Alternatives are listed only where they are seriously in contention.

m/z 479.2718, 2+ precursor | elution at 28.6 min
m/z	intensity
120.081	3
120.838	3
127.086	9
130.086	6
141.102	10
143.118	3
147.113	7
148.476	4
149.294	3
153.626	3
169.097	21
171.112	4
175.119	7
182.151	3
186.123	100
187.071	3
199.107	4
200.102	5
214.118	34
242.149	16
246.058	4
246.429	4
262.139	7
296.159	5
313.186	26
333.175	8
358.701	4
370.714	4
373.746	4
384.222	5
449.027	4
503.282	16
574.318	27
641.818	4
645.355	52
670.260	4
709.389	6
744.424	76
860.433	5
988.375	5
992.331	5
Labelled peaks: 130.086 y1-NH3, 143.118 int. VA-CO, 147.113 y1, 171.112 int. VA, 186.123 a2, 187.071 int. AD, 200.102 int. AAG, 214.118 b2, 242.149 int. VAA, 262.139 y2, 296.159 b3-NH3, 313.186 b3, 333.175 y3, 384.222 b4, 503.282 y5, 574.318 y6, 645.355 y7, 744.424 y8
First choice: NVVAAGLADK
How sure: firm, 99%
Elemental formula: C41H72N12O14
Monoisotopic mass: 956.5291 Da
Bonds covered: 7 of 9
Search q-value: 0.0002
From protein: S-adenosylmethionine synthase (metK, A0A2K8UGG9)
Residues: 293-302
Taxon: Candidatus Thiodictyon
Order not fixed by the main ion series: N1-V2, G6-L7

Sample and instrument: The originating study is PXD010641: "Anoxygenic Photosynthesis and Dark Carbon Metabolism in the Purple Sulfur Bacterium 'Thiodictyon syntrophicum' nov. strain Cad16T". Taxon: Candidatus Thiodictyon syntrophicum str. Cad16. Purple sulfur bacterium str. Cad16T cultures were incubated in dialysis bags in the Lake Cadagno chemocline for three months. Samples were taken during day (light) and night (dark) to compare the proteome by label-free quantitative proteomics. Cell pellets lysed in sodium deoxycholate, sonicated, digested with iST kit; nanoLC C18 column, Q Exactive DDA, label-free quantification with MaxQuant. Experimental condition: strain: Cad16T; genome: GCA_002813775.1; material: cells from in situ dialysis bag culture; medium: autotrophic Pfennig's medium II; setting: Lake Cadagno chemocline, in situ. Peptides were produced with trypsin as the protease. Fragmentation: HCD; instrument: Q Exactive.